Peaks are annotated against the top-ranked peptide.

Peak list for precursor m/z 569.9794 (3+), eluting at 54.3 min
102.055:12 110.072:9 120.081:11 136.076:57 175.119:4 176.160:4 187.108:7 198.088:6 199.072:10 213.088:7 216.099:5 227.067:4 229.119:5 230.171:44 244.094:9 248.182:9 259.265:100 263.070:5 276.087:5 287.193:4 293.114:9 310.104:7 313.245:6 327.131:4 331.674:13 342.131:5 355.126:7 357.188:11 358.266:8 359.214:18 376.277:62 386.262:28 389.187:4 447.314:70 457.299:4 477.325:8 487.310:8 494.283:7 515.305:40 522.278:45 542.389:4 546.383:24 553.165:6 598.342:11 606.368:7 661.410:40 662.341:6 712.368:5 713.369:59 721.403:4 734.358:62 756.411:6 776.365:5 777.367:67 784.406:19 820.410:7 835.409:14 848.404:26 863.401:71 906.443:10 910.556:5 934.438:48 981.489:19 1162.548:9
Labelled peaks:
  376.277 y1 +K(+229.16)
  447.314 y2 +A
  546.383 y3 +V
  661.410 y4 +D
  359.214 b1 +(+229.16)-E
  522.278 b2 +Y
  734.358 b4 +PD
  863.401 b5 +E
  934.438 b6 +A
  1162.548 b8 +ID
  358.266 y1-H2O
  494.283 a2
  835.409 a5
  906.443 a6
  213.088 int(PD)
  229.119 int(ID)
  342.131 int(PDE)
  102.055 imm E
  136.076 imm Y
  230.171 cleaved tag
Suggested sequence: (+229.16)-EYPDEAIDVAK(+229.16) (0.99)
Mods: a TMT 6/10/11-plex tag on the N-terminus and a TMT 6/10/11-plex tag on K11
Molecular formula: C71[13C]8H124N14[15N]2O25
Calculated monoisotopic mass: 1706.9133 Da
Mass error: +1.8 ppm
Share of listed intensity explained: 51%
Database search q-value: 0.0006
Protein match: General stress protein 14 (ywrO, P80871)
Residues whose order the peaks leave open: P3-D4

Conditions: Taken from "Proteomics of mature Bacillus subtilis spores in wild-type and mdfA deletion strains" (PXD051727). The sample analysed here came from Bacillus subtilis PY79. Experimental condition: strain: PY79; material: mature spores; extract: high pH reversed-phase peptide fraction; fraction: 1. The peptides result from digestion with trypsin. Mass spectrometer: Orbitrap Fusion.